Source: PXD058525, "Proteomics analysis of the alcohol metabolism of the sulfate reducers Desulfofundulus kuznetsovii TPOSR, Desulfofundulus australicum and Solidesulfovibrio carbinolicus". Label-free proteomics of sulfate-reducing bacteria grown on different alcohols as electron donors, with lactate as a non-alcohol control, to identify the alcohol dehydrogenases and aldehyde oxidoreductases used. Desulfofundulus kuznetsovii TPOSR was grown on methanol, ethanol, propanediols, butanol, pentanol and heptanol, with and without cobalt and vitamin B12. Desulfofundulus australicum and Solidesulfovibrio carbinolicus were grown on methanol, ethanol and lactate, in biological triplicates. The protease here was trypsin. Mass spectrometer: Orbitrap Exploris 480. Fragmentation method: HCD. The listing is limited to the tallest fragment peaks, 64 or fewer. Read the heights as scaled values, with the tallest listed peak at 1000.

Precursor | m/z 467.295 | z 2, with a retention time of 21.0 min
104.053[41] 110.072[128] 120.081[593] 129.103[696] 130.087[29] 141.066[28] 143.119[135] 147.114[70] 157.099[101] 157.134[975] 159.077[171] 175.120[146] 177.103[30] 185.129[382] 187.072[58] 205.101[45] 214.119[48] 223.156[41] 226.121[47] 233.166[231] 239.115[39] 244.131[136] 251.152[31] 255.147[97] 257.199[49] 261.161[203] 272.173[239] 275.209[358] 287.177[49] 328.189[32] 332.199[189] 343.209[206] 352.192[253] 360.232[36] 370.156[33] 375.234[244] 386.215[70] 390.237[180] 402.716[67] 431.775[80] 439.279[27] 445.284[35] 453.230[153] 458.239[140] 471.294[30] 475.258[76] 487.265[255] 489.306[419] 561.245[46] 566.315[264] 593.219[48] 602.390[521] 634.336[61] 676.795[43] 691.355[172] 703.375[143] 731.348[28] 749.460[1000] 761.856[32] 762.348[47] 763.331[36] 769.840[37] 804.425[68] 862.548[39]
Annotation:
147.114,y1
275.209,y2
390.237,y3
489.306,y4
602.390,y5
749.460,y6
375.234,y6(2+)
862.548,y7
431.775,y7(2+)
185.129,b2
332.199,b3
445.284,b4
129.103,y1-H2O
130.087,y1-NH3
257.199,y2-H2O
471.294,y4-H2O
157.134,a2
233.166,LF-CO internal
244.131,DK internal
261.161,LF internal
328.189,LVD internal
360.232,FLV internal
475.258,FLVD internal
120.081,imm. F
Plausible peptides:
- ALFLVDKK (secure, 99%)
Modifications: none | Elemental formula: C45H76N10O11 | Matched intensity: 64% | Bond coverage: 7 of 7 | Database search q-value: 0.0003 | Measured neutral mass: 932.575 Da | Order taken from the database: none